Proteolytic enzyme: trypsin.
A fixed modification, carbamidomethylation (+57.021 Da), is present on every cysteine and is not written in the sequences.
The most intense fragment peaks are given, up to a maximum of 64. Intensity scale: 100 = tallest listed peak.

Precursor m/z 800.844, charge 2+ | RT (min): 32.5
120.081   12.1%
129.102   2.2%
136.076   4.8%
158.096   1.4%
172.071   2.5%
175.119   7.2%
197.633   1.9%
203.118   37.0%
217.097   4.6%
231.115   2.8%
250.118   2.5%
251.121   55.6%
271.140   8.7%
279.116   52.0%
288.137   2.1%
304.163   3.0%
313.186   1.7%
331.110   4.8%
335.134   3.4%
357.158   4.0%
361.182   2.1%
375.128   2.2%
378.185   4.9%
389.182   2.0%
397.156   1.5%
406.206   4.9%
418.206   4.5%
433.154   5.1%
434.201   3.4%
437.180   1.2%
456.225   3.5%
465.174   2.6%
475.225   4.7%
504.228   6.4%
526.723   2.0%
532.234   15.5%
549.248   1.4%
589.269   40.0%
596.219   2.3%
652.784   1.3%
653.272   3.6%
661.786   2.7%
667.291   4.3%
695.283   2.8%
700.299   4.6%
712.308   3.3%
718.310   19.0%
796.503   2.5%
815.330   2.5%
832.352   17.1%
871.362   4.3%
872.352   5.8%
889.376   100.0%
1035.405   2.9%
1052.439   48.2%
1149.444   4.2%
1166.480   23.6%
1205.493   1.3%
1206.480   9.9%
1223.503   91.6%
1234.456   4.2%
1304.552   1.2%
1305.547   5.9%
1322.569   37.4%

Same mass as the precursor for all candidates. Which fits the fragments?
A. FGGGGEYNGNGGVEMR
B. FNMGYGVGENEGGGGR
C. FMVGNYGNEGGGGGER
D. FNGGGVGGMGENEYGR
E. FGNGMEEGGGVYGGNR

Answer: C (FMVGNYGNEGGGGGER). Matches among the b and y ions: 2 for A, 2 for B, 19 for C, 3 for D and 2 for E.

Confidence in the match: 99%
Fragment assignments: Imm-F 120.081, Imm-Y 136.076, int. GN 172.071, y1 175.119, int. MV 231.115, a2 251.121, int. VGN 271.140, b2 279.116, int. MVG 288.137, y2 304.163, int. GNY 335.134, y3 361.182, b3 378.185, y4 418.206, int. VGNY 434.201, y5 475.225, y11++ 526.723, b5 549.248, y7 589.269, y14-H2O++ 652.784, y14-NH3++ 653.272, y14++ 661.786, b6-NH3 695.283, y8-H2O 700.299, b6 712.308, y8 718.310, y9-NH3 815.330, y9 832.352, y10-H2O 871.362, y10-NH3 872.352, y10 889.376, y11-NH3 1035.405, y11 1052.439, y12-NH3 1149.444, y12 1166.480, y13-H2O 1205.493, y13-NH3 1206.480, y13 1223.503, y14-H2O 1304.552, y14-NH3 1305.547, y14 1322.569